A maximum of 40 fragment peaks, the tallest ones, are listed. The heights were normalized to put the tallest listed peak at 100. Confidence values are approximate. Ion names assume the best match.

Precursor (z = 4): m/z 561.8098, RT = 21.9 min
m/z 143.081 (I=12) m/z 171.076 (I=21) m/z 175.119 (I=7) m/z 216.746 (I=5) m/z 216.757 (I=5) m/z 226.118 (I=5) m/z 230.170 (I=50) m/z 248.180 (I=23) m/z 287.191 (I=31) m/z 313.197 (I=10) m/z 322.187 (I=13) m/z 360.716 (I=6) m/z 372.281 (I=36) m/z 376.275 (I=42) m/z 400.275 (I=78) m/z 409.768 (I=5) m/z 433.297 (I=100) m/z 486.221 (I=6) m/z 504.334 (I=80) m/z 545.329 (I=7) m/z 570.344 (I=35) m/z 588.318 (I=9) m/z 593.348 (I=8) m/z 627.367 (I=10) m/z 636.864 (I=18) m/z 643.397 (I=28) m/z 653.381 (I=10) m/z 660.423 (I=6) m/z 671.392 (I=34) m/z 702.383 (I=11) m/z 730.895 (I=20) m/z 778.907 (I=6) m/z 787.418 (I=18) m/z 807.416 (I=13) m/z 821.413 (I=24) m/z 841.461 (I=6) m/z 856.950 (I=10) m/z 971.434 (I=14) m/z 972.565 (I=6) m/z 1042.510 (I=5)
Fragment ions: y1 376.275; y2 433.297; y3 504.334; y5 660.423; y9 972.565; y11++ 593.348; y12++ 636.864; y13++ 702.383; y14++ 730.895; y15++ 787.418; b1 287.191; b2 400.275; b4 570.344; b5 671.392; b7 841.461; b16++ 821.413; y5-NH3 643.397; y15-NH3++ 778.907; b5-H2O 653.381; a2 372.281; internal AA 143.081; internal P(ox)G 171.076; intact tag 230.170
Hits:
1. (tmt)-GLP(ox)GTP(ox)GMSGRP(ox)GAAGVAGK(tmt) - medium, 75%
2. none of these - very low, 25%
Measured neutral mass: 2243.210 Da

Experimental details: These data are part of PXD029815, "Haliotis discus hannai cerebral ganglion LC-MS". Sample source (organism): Haliotis discus hannai. The sample: run type: fraction series; material: cerebral ganglion; time of day: 00:00 (group D) and 12:00 (group L) mixed in TMT set. Peptides were generated by digestion with trypsin. MS/MS on LTQ FT, fragmentation by HCD.